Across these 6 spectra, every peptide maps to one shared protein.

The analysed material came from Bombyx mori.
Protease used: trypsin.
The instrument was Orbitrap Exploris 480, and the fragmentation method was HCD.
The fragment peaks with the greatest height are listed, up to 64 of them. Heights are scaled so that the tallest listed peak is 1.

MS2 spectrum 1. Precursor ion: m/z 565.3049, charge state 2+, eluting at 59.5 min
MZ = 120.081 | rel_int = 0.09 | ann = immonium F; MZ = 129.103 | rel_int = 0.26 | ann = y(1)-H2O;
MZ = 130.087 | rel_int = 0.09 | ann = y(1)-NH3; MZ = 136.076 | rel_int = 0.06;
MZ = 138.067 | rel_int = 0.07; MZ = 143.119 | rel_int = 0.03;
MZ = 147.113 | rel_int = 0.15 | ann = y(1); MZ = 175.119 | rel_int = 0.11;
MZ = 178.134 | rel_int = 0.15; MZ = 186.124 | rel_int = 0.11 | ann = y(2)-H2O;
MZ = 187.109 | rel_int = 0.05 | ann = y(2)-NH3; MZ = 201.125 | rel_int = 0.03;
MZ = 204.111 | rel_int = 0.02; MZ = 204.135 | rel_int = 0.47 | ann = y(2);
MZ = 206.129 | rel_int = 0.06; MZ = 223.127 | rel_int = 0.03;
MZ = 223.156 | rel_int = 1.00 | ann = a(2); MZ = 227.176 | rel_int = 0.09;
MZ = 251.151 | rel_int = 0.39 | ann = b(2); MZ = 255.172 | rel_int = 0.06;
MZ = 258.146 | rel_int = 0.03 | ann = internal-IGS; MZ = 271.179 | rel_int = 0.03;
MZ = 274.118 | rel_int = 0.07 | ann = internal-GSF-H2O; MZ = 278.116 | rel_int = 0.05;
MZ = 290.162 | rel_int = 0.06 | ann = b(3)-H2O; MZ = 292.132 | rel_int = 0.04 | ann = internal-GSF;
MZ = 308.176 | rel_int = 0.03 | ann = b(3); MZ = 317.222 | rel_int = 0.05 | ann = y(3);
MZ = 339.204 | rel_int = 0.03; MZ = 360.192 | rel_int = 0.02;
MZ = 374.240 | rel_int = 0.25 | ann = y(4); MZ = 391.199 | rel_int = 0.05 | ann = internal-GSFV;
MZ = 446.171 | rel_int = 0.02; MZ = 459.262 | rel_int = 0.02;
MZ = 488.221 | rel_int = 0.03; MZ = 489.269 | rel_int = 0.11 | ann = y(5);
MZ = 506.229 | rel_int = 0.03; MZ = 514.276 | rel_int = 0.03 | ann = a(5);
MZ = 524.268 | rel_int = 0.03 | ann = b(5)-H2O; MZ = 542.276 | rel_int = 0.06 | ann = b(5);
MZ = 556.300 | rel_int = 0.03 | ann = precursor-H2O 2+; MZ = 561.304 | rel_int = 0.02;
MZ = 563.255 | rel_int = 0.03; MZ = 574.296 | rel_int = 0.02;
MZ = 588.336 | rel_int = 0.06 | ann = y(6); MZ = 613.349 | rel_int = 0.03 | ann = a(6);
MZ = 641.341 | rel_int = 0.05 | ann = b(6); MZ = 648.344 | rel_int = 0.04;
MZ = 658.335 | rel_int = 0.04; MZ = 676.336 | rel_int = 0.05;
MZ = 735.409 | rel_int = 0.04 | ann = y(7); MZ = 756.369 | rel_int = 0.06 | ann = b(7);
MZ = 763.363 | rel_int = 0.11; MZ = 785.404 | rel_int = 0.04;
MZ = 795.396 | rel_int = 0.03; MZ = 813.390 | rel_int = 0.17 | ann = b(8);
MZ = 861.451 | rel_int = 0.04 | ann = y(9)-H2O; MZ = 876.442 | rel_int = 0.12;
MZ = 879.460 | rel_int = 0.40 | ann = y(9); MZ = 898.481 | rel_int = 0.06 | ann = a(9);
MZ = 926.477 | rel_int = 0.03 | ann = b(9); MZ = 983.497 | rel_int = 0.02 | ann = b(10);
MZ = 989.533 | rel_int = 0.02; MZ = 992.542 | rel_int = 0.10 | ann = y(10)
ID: HIGSFVDGIGK
Certainty: confident, 99%

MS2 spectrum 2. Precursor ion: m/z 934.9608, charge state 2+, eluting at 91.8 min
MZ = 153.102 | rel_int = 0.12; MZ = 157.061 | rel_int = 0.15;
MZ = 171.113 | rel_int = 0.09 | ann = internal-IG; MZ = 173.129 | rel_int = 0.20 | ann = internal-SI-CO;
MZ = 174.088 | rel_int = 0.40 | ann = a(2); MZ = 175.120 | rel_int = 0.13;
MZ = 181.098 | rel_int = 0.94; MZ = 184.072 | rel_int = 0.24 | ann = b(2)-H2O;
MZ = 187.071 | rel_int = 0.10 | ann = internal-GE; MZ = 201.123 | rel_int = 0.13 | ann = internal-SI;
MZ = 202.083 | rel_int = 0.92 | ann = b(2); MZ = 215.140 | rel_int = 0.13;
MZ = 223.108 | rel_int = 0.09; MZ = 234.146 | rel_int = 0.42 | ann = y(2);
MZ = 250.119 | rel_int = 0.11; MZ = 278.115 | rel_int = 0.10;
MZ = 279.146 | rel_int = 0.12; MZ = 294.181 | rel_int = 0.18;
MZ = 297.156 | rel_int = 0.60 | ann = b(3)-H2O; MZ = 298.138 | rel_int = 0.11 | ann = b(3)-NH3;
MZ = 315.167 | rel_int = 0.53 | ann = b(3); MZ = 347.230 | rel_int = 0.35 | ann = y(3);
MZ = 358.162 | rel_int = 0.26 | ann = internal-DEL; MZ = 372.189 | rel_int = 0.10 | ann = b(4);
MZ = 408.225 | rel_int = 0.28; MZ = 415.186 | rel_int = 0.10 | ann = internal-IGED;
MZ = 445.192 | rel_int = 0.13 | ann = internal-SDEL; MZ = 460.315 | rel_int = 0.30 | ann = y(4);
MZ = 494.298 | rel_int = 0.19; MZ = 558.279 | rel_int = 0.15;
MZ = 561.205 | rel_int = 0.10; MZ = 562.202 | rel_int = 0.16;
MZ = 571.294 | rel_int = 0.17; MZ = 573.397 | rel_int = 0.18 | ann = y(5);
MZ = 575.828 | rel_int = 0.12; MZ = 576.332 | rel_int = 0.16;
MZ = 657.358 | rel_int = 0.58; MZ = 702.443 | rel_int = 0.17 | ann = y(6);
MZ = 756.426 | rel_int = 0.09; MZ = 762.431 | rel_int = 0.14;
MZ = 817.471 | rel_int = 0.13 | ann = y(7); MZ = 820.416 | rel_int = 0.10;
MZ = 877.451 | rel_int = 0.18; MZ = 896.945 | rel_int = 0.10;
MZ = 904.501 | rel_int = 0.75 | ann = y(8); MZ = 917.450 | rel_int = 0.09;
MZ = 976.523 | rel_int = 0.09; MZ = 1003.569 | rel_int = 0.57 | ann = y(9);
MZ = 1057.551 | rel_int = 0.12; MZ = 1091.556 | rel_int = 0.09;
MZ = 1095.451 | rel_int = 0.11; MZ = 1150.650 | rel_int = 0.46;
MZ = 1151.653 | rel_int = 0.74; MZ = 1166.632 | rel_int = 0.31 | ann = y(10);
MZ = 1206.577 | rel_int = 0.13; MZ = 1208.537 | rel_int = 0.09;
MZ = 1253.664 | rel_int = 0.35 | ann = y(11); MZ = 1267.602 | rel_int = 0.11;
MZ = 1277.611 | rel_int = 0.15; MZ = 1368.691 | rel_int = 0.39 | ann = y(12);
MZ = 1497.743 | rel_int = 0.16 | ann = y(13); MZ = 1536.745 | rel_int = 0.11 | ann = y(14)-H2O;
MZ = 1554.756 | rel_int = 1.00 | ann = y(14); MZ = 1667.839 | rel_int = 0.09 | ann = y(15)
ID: NSIGEDSYVSDELLLSK
Certainty: confident, 99%

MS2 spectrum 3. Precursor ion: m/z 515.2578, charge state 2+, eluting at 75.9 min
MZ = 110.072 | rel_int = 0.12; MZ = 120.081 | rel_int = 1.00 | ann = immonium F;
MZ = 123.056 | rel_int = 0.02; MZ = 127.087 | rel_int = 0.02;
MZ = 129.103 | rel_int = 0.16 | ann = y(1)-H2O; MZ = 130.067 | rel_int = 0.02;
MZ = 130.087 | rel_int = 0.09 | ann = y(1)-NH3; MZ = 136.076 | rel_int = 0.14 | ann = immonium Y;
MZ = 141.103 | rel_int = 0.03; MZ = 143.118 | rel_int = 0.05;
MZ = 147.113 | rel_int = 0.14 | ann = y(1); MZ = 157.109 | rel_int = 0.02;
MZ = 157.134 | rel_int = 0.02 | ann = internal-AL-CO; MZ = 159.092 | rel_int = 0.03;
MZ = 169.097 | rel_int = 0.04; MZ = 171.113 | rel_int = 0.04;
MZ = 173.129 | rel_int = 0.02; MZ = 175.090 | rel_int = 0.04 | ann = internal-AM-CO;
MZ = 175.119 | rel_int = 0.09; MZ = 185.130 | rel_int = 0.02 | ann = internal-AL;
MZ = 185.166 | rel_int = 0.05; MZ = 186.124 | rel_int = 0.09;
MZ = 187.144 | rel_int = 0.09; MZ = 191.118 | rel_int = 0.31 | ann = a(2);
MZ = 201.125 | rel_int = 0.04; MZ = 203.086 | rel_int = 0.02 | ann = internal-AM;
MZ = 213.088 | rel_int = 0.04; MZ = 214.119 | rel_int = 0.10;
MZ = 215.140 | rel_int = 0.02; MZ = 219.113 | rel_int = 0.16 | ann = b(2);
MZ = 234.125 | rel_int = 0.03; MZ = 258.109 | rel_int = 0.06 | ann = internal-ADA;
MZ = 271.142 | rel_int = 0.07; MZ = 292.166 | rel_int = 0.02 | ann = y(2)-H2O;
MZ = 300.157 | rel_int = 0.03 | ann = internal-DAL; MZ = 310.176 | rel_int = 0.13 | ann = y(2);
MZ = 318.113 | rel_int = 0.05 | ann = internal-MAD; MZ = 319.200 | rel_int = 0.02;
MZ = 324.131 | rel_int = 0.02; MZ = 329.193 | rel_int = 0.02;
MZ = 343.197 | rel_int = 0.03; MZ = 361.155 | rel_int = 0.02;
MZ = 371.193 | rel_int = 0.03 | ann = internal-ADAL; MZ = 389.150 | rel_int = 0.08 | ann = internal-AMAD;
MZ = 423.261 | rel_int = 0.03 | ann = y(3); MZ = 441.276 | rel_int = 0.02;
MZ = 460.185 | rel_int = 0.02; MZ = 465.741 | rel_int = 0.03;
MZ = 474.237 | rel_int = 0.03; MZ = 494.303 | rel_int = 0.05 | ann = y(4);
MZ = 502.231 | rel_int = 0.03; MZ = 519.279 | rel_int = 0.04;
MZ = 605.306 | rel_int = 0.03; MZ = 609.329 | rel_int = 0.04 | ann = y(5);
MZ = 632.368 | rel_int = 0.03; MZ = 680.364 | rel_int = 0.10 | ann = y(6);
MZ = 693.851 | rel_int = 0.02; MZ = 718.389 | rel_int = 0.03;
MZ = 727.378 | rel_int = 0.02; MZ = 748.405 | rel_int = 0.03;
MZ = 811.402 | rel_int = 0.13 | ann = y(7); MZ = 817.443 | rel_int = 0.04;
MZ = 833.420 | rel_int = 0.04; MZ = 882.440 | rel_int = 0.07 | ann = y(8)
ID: FAMADALYK
Certainty: confident, 99%

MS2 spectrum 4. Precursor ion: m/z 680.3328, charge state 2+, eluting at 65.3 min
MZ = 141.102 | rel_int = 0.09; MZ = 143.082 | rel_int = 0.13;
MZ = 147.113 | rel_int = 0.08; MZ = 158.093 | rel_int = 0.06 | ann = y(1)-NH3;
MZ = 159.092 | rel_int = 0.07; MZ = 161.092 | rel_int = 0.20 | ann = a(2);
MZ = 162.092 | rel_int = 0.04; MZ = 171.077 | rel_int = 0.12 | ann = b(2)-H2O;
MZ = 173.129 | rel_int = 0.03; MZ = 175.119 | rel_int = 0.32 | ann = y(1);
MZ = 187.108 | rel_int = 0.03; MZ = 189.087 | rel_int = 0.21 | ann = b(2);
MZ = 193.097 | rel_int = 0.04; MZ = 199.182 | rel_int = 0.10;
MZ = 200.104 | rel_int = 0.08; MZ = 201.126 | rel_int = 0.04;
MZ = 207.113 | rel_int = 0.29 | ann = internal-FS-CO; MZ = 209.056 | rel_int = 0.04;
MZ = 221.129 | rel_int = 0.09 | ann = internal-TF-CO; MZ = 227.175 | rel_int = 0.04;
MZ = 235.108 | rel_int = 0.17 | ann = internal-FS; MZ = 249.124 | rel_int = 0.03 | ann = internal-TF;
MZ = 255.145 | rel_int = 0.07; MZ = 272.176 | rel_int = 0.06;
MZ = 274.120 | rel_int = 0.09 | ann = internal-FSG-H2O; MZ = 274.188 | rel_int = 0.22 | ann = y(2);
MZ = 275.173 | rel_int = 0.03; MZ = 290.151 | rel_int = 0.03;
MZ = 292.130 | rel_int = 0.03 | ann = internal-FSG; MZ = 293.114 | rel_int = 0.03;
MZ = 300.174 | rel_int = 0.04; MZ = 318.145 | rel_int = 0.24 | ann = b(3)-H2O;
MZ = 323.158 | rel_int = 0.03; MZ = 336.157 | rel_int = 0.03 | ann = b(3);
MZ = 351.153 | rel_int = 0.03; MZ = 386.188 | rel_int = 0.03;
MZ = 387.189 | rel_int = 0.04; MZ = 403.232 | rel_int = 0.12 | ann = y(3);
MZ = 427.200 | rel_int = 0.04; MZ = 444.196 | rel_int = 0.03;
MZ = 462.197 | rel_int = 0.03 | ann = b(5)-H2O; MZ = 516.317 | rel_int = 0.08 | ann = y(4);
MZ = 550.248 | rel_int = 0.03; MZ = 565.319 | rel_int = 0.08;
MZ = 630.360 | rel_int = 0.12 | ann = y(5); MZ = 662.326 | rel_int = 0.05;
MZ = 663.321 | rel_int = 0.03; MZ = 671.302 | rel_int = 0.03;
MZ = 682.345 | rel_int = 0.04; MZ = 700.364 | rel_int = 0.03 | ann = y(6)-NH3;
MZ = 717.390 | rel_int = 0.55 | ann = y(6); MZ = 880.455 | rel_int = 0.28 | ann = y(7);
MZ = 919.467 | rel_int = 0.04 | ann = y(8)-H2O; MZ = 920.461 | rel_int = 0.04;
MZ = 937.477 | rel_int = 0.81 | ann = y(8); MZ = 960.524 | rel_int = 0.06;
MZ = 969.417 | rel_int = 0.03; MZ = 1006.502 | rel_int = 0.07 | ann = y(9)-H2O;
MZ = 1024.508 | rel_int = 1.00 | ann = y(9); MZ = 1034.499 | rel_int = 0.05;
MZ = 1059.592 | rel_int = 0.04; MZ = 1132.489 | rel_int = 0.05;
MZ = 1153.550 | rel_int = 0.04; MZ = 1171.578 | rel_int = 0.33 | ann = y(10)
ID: STFSGYSNIEVR
Certainty: confident, 99%

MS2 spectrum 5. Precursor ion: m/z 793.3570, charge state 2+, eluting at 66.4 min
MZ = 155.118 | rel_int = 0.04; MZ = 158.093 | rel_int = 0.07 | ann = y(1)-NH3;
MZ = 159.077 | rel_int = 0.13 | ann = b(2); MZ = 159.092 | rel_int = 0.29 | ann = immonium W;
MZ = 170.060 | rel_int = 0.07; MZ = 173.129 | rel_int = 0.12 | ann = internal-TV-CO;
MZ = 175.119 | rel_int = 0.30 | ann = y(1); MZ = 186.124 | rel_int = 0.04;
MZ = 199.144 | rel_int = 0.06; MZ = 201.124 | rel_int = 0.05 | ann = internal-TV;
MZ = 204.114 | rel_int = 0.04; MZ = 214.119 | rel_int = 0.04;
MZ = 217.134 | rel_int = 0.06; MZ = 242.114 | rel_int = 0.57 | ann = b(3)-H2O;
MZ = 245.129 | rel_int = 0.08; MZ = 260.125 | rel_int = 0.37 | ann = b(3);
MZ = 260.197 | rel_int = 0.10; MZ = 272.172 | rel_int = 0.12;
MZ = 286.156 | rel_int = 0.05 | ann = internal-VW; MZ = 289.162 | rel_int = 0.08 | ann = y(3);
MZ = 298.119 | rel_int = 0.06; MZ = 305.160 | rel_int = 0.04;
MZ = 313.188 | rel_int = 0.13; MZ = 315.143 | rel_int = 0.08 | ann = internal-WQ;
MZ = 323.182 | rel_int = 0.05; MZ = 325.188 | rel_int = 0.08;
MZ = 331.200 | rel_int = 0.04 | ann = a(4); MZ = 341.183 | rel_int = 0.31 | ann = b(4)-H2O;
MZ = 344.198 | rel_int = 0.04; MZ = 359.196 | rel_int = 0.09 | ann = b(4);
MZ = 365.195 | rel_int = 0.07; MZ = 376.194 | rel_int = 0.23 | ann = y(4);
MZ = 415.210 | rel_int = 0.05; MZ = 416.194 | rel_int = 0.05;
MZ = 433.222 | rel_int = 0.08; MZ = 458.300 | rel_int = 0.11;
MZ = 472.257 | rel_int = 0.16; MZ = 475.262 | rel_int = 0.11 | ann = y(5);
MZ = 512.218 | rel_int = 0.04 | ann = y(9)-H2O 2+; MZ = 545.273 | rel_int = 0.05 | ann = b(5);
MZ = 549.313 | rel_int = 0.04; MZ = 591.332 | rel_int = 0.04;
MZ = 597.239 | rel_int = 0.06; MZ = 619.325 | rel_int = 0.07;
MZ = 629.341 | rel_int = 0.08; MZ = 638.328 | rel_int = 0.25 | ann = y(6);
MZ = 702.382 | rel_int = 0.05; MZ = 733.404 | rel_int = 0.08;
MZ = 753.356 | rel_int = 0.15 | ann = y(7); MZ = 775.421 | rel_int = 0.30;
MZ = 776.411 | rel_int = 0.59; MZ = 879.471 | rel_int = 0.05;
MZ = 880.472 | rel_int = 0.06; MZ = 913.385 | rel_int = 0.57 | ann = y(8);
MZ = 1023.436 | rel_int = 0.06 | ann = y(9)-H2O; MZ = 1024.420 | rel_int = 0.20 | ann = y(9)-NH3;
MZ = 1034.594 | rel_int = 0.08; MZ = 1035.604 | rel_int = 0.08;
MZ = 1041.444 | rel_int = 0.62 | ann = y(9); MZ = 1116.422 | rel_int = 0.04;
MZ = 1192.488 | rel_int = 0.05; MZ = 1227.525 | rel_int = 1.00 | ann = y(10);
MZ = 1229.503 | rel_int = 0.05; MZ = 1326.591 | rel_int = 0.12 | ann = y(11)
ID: SATVWQC[+57.0215]DYVSGGR
Certainty: confident, 99%

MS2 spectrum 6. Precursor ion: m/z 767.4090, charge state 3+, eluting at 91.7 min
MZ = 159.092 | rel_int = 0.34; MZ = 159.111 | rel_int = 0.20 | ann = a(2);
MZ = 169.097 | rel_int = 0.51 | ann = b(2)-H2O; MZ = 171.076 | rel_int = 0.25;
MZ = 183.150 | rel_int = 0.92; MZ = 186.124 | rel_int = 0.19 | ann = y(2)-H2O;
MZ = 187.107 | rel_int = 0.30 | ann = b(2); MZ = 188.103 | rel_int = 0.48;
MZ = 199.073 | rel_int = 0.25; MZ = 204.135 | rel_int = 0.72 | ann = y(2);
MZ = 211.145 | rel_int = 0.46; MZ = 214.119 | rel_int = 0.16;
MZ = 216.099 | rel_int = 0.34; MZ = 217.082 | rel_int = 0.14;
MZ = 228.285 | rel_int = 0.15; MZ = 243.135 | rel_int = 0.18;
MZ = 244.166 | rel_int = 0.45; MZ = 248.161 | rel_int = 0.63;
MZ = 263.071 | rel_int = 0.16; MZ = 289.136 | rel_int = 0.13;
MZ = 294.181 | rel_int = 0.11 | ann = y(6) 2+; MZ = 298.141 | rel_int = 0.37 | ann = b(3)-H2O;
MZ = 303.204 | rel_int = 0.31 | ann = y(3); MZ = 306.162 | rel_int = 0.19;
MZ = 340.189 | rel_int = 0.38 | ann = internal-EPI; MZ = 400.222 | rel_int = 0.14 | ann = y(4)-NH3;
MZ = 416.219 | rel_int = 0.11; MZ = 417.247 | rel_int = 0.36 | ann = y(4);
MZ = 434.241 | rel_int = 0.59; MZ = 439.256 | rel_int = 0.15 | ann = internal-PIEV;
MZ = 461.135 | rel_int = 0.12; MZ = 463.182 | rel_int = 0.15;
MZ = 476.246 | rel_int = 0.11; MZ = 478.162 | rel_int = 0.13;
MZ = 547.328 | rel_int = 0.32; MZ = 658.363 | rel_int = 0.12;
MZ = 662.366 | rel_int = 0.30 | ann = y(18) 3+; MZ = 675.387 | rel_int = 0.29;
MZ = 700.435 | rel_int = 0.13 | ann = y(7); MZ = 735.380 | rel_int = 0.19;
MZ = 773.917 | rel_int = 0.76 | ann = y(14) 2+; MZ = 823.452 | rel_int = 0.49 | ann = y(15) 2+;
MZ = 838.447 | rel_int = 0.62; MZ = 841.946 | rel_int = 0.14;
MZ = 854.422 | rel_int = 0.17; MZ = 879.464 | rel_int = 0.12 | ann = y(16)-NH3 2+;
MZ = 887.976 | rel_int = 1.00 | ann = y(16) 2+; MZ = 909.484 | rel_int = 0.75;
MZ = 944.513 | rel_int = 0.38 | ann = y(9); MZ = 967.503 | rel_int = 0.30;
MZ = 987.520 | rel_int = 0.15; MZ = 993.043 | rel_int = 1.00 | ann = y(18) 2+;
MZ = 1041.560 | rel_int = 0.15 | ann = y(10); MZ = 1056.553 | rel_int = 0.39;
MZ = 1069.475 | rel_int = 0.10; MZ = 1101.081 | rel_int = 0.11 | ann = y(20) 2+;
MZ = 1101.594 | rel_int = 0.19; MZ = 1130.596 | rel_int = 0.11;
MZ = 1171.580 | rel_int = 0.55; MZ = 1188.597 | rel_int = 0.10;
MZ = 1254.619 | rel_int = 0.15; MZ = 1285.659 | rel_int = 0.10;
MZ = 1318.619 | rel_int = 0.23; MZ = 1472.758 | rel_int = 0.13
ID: VSEPIEVSYVRPEDLAVNVGK
Certainty: confident, 99%
Looks chimeric with: NTM[+15.9949]DFAYQLWTK [z=2] - b(2) at 216.099 | y(2) at 248.161 | y(3) at 434.241 | b(4) at 478.162 | y(4) at 547.328 | y(5) at 675.387 | y(6) at 838.447 | y(7) at 909.484 | y(8) at 1056.553 | y(9) at 1171.580 | y(10) at 1318.619

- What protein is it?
  Cytosol aminopeptidase domain-containing protein (101742623, A0A8R1WH99).

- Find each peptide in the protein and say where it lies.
  HIGSFVDGIGK (42-52), SATVWQCDYVSGGR (60-73), STFSGYSNIEVR (204-215), NSIGEDSYVSDELLLSK (325-341), FAMADALYK (357-365), VSEPIEVSYVRPEDLAVNVGK (420-440).

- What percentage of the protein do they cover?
  Sequence coverage is 16% (84 of 510 residues).